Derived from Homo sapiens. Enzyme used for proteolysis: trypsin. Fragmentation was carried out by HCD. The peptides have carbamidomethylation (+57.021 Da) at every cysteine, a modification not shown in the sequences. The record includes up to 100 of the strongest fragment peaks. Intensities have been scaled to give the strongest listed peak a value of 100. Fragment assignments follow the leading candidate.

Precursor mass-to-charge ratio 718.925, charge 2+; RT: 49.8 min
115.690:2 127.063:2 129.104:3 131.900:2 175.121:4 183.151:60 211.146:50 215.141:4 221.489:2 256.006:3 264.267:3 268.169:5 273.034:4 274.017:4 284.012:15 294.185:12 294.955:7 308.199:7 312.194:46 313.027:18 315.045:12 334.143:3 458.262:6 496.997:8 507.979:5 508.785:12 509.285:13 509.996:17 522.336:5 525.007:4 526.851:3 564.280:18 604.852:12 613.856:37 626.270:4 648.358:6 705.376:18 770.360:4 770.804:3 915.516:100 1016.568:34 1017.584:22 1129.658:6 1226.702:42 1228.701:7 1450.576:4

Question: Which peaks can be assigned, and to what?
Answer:
175.121  y(1)+ +R
648.358  y(6)+
705.376  y(7)+ +G
915.516  y(9)+ +PI
458.262  y(9)++
1016.568  y(10)+ +T
508.785  y(10)++
1129.658  y(11)+ +I
1226.702  y(12)+ +P
613.856  y(12)++
211.146  b(2)+ +PL
308.199  b(3)+ +P
522.336  b(5)+ +IT
604.852  y(12)-H2O++
183.151  a(2)+
215.141  int. IT
268.169  int. PIG
294.185  int. PIT-H2O
312.194  int. PIT
509.285  y(10)++ iso1

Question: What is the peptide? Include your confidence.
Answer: PLPITPIGVTAAMR (confidence 99%)